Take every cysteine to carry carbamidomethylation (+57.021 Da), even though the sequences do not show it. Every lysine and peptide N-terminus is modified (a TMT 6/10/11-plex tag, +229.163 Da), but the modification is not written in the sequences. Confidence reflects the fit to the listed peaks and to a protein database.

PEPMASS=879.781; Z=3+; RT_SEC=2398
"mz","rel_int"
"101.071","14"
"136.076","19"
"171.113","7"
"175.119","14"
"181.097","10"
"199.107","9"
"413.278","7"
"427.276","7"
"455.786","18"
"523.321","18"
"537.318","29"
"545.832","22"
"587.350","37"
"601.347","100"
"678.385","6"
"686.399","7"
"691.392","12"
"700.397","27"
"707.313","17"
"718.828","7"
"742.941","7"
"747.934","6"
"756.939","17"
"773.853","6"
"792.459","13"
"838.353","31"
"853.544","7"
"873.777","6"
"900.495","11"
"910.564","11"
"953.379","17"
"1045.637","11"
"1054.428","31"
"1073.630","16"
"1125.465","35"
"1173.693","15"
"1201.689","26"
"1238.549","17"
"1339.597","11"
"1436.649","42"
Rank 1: RIPSAVGYQPTLATDMGSMQER
Certainty: confident, 99%
Chemical formula: C109[13C]4H186N31[15N]O36S2
Intensity explained: 86%
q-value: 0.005
Source protein: ATP synthase subunit beta (ATPase, A0AAF0Z413)
Location: 321-342
Termini: one end was not made by the enzyme
Peaks accounted for: Imm-Q at 101.071, Imm-Y at 136.076, internal AV at 171.113, y1 at 175.119, internal PT-H2O at 181.097, internal PT at 199.107, b6++ at 427.276, b7++ at 455.786, b8++ at 537.318, b9++ at 601.347, b11-H2O++ at 691.392, b11++ at 700.397, y6 at 707.313, y13++ at 718.828, b12-H2O++ at 747.934, b12++ at 756.939, y14-H2O++ at 773.853, b13++ at 792.459, y7 at 838.353, b6 at 853.544, precursor-H2O+++ at 873.777, b15++ at 900.495, b7 at 910.564, y8 at 953.379, a8 at 1045.637, y9 at 1054.428, b8 at 1073.630, y10 at 1125.465, a9 at 1173.693, b9 at 1201.689, y11 at 1238.549, y12 at 1339.597, y13 at 1436.649

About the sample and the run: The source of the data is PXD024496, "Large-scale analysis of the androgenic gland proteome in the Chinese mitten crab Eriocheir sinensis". The sample material stems from Eriocheir sinensis. Digestion protease: trypsin. The instrument was Q Exactive HF, and the fragmentation method was HCD.